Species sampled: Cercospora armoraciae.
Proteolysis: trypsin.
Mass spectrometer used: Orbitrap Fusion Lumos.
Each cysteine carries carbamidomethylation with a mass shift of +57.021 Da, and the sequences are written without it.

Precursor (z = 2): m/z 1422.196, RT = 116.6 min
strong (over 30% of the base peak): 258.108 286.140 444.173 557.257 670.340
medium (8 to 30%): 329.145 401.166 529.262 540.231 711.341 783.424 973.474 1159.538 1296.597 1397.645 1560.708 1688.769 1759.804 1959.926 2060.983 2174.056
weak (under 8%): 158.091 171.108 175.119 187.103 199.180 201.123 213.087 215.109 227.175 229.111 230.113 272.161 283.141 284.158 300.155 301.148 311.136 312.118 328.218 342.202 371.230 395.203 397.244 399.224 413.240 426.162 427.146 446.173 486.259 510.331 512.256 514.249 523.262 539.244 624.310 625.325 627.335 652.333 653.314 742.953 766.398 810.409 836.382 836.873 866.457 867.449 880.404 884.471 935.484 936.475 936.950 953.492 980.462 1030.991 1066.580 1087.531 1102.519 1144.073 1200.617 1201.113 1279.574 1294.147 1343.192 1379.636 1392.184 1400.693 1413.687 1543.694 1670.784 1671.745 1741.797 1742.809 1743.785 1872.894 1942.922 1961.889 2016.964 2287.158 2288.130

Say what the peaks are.
175.119 -> y1 | 395.203 -> y3 | 523.262 -> y4 | 624.310 -> y5 | 711.341 -> y6 | 810.409 -> y7 | 973.474 -> y8 | 1102.519 -> y9 | 1159.538 -> y10 | 1296.597 -> y11 | 1397.645 -> y12 | 1560.708 -> y13 | 1688.769 -> y14 | 1759.804 -> y15 | 880.404 -> y15(2+) | 1872.894 -> y16 | 936.950 -> y16(2+) | 1959.926 -> y17 | 980.462 -> y17(2+) | 2060.983 -> y18 | 1030.991 -> y18(2+) | 2174.056 -> y19 | 1087.531 -> y19(2+) | 1144.073 -> y20(2+) | 1200.617 -> y21(2+) | 1343.192 -> y24(2+) | 258.108 -> b2 | 329.145 -> b3 | 444.173 -> b4 | 557.257 -> b5 | 670.340 -> b6 | 783.424 -> b7 | 884.471 -> b8 | 158.091 -> y1-NH3 | 1279.574 -> y11-NH3 | 1379.636 -> y12-H2O | 1543.694 -> y13-NH3 | 1671.745 -> y14-NH3 | 1741.797 -> y15-H2O | 311.136 -> b3-H2O | 426.162 -> b4-H2O | 539.244 -> b5-H2O | 652.333 -> b6-H2O | 866.457 -> b8-H2O | 953.492 -> b9-H2O | 1066.580 -> b10-H2O | 2016.964 -> b18-NH3 | 230.113 -> a2 | 301.148 -> a3 | 529.262 -> a5 | 1413.687 -> precursor-NH3(2+) | 199.180 -> int(II-CO) | 201.123 -> int(SI) | 227.175 -> int(II) | 272.161 -> int(SIA) | 286.140 -> int(VAD) | 300.155 -> int(ADI) | 342.202 -> int(DII) | 399.224 -> int(VADI) | 413.240 -> int(ADII) | 1201.113 -> y21(2+) isotope | 1742.809 -> y15-H2O isotope

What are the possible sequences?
{"[Carbamyl]-DVADIILTSIAQYTHGEYVSTQGYR": "probable"}

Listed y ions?
y1, y3, y4, y5, y6, y7, y8, y9, y10, y11, y12, y13, y14, y15, y16, y17, y18, y19, y20, y21 and y24.

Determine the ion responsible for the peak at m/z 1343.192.
m/z 1343.192: y24(2+), the last 24 residues (VADIILTSIAQYTHGEYVSTQGYR), charge 2+.